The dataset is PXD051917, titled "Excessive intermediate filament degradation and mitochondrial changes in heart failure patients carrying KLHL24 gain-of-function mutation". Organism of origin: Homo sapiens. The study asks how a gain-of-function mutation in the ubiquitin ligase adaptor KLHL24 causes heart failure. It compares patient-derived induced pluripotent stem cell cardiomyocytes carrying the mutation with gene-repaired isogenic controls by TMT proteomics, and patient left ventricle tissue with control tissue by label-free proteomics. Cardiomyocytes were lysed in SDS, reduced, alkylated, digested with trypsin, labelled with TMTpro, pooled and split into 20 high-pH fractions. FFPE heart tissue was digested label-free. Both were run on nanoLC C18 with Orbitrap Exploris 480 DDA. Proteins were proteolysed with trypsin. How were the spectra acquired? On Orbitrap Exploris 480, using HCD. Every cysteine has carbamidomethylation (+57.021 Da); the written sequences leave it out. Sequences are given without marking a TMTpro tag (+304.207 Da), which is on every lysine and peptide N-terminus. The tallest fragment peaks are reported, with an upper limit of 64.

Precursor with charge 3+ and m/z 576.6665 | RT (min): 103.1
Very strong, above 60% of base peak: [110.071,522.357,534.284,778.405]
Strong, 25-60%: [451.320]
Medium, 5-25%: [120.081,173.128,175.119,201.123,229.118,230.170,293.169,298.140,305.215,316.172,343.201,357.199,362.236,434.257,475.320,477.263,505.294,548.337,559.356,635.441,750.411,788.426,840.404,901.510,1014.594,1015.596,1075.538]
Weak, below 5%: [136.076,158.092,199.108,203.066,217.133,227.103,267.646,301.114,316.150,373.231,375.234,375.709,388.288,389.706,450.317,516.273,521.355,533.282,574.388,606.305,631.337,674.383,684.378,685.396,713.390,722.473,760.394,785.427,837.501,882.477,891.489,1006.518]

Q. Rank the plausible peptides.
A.
  GDGPFLDSLAK: very high, 99%

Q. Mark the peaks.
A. 120.081 (F immonium); 173.128 (internal SL-CO); 201.123 (internal SL); 203.066 (internal DS); 229.118 (internal LD); 298.140 (internal LDS-H2O); 305.215 (whole tag); 316.150 (internal LDS); 362.236 (b1); 451.320 (y1); 477.263 (b2); 516.273 (b3-H2O); 522.357 (y2); 534.284 (b3); 631.337 (b4); 635.441 (y3); 722.473 (y4); 750.411 (a5); 760.394 (b5-H2O); 778.405 (b5); 837.501 (y5); 891.489 (b6); 1006.518 (b7); 1075.538 (b8-H2O)

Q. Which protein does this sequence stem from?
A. Arpin (ARPIN, Q7Z6K5), residues 164 to 174.